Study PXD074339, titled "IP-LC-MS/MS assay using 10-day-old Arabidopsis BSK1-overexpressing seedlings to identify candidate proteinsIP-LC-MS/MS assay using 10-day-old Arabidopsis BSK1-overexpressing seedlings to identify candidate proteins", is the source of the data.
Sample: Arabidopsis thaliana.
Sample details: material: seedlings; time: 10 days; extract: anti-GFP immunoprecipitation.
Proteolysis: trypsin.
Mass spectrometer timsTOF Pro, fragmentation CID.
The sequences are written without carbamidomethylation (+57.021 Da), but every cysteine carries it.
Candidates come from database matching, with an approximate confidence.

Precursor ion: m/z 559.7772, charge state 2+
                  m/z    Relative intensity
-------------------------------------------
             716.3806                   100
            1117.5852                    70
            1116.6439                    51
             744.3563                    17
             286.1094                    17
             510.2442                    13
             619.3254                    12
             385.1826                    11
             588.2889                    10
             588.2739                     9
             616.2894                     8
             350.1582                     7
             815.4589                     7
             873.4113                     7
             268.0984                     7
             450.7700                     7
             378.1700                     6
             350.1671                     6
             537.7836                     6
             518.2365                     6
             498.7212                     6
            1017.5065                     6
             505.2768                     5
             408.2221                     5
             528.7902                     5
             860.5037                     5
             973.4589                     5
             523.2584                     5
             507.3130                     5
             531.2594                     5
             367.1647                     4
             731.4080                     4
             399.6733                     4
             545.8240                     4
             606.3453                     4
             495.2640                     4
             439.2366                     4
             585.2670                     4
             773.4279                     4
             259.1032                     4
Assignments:
b3-H2O: 286.1094
b4-H2O: 385.1826
y7++: 408.2221
y9++: 495.2640
y4: 505.2768
y5: 619.3254
y6: 716.3806
y7: 815.4589
Peptide candidates:
1) [+42.0106]-SSSVPNSDRK - 99%
Modified residues: acetylation on the N-terminus | Chemical formula: C44H75N15O19 | Calculated monoisotopic mass: 1117.5364 Da | Intensity explained: 34% | Observed mass: 1117.540 Da | Order not shown by the fragments: S7-K10